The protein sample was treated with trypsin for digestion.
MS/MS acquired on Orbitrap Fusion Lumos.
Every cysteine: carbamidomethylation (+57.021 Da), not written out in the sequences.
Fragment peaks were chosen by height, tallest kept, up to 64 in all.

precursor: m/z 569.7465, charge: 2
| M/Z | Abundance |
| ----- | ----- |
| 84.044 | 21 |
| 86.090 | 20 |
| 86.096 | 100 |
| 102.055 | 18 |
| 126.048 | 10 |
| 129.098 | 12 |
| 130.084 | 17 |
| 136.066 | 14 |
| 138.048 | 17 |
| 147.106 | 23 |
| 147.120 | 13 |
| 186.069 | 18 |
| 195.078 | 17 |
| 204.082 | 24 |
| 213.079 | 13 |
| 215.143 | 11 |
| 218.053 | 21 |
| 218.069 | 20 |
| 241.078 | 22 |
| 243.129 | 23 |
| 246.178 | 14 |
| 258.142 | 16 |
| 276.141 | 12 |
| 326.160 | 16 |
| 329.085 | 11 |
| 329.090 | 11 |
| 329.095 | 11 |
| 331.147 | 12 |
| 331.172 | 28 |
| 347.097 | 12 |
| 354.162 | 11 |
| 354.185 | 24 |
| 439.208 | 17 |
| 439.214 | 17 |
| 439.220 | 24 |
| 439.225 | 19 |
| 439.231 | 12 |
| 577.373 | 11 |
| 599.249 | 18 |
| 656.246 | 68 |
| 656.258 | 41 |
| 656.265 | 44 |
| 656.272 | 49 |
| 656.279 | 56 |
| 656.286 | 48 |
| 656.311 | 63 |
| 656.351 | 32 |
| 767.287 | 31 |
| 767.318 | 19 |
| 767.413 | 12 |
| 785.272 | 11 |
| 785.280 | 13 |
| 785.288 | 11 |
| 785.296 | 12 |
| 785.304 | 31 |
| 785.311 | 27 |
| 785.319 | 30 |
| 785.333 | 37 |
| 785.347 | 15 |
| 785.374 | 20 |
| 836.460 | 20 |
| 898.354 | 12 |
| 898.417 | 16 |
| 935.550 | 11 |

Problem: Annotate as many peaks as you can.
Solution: a1 at 84.044 | imm L/I at 86.096 | imm E at 102.055 | y1-17 at 130.084 | b2 at 241.078 | y2-18 at 258.142 | internal EGC-18 at 329.090 | internal EGC at 347.097 | b3 at 354.162 | y3 at 439.220 | y4 at 599.249 | y5 at 656.272 | y6 at 785.311

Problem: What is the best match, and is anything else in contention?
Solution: (pyro)-QELEGCYEK
Estimated probability: 99%